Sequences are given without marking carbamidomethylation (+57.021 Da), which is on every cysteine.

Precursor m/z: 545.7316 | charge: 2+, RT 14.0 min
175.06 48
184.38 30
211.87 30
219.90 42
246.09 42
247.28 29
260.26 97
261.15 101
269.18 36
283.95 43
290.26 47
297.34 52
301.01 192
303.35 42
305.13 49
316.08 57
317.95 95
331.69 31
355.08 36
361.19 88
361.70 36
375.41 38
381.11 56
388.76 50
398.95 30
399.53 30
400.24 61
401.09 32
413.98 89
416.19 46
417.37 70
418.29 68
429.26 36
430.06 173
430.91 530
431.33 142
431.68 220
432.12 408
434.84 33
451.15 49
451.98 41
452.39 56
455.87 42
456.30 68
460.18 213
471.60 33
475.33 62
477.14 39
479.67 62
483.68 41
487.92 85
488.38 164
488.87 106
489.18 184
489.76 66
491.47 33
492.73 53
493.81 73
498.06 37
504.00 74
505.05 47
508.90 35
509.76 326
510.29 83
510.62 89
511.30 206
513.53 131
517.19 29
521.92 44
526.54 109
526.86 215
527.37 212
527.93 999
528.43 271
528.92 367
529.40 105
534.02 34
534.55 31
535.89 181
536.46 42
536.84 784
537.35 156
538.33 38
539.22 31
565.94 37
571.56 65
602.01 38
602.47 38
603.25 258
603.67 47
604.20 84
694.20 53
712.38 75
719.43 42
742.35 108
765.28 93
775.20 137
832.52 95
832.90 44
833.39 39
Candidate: GGGSGGDGGGAADR (firm, 99%)
Molecular formula: C39H63N17O20
Calculated monoisotopic mass: 1089.4435 Da
Mass error: +4.7 ppm
Intensity explained: 18%
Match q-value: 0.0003
Order not shown by the fragments: G3-G5, G6-D7, G10-A11, A12-D13
What each peak is:
| m/z | ion |
|---|---|
| 175.06 | y1 |
| 316.08 | b5 |
| 355.08 | b6-H2O |
| 361.19 | y3 |
| 460.18 | y11++ or a7 |
| 488.87 | y12++ |
| 489.18 | y5 |
| 536.84 | prec-H2O++ |
| 603.25 | y7 |
| 775.20 | y9 |

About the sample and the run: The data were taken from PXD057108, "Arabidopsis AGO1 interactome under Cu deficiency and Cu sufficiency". In terms of species, the sample is from Arabidopsis thaliana. Seedlings grown 12 days on Cu-sufficient or Cu-deficient plates; TST-AGO1 complexes purified on Strep-Tactin XT; short SDS-PAGE, in-gel trypsin digestion, C18 desalting; nanoLC C18 60 min gradient, Orbitrap Fusion positive DDA Top50 with CID ion-trap MS/MS. Sample details: strain: Col-0; material: seedlings; time: 12 days growth; extract: Strep-Tactin affinity purification of TST-AGO1 complexes. Protein digestion was performed with trypsin. The fragmentation method was CID, and the measurements were made on Orbitrap Fusion. MS2 resolution: low (0.5 m/z tolerance).